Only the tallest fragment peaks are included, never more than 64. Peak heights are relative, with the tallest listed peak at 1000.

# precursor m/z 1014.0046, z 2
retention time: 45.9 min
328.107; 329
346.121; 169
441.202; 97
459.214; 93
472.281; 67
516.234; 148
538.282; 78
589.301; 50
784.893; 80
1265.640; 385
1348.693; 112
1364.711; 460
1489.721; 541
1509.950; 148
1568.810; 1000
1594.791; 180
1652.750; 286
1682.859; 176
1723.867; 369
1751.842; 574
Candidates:
  (+27.99)-ESTLGFVDLLRDDYVEK [weak, 60%]
  ES(+27.99)TLGFVDLLRDDYVEK [very weak, 15%]
  EST(+27.99)LGFVDLLRDDYVEK [very weak, 10%]
Localization is not certain.
Protein's organism: Arabidopsis thaliana
Annotated peaks, assuming the first: {"y4": 538.28, "y10": 1265.64, "y11": 1364.71, "y13": 1568.81, "y13^2": 784.89, "b3": 346.12, "b4": 459.21, "b5": 516.23, "b13": 1489.72, "b14": 1652.75, "b15": 1751.84, "b4-H2O": 441.20, "a15": 1723.87}

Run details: Taxonomy: Arabidopsis thaliana. The sample: material: rosette leaf, StrepTactin affinity eluate. The enzyme used for digestion was trypsin. The mass spectrometer used for acquisition was Q Exactive.